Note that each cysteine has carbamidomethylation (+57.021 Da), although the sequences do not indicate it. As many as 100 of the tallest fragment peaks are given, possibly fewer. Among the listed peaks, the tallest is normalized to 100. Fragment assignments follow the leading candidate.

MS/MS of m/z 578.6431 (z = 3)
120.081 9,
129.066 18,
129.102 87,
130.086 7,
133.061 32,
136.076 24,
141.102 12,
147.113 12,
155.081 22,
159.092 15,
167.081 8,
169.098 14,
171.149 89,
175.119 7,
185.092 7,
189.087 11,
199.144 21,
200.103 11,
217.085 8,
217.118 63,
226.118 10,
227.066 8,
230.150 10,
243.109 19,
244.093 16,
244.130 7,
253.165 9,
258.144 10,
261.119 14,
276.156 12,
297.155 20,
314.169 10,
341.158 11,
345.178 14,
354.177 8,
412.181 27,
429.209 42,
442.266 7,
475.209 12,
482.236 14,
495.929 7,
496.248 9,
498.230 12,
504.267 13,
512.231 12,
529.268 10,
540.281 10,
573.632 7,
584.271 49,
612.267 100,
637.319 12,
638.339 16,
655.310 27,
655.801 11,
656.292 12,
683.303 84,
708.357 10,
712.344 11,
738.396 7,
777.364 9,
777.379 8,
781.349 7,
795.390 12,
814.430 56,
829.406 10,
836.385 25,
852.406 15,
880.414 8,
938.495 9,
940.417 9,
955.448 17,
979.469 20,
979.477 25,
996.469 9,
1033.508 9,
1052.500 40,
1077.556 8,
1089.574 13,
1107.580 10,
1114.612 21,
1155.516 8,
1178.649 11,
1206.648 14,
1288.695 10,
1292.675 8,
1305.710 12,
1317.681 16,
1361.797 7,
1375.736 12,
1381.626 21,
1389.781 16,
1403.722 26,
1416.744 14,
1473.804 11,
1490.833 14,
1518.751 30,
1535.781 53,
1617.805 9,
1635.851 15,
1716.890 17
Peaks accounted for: y1 = 133.061, a2 = 171.149, b2 = 199.144, y2-H2O = 243.109, y2-NH3 = 244.093, y2 = 261.119, internal-PAQ = 297.155, b3 = 314.169, y4-NH3 = 412.181, y4 = 429.209, b4 = 442.266, y9 2+ = 504.267, b9 = 979.477, a11 = 1178.649, b11 = 1206.648, b12-NH3 = 1288.695, b12 = 1305.710, y13-NH3 = 1403.722, b14 = 1473.804, y14-NH3 = 1518.751, y14 = 1535.781
Putative IDs:
* VVDKDGIHDVKVPAQN 98%
PTMs: none | Precursor error: -1.9 ppm | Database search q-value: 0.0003 | Protein: Proteasome subunit beta (NEMVEDRAFT_v1g193516, A7STW4) | Protein positions: 182-197 | Organism: Nematostella vectensis | Measured neutral mass: 1732.907 Da

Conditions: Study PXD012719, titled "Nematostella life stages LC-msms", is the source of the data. Taxon: Nematostella vectensis. Enzyme used for proteolysis: trypsin. Acquired on Q Exactive. Fragment m/z values are singly charged equivalents where a charge could be assigned, and as recorded otherwise.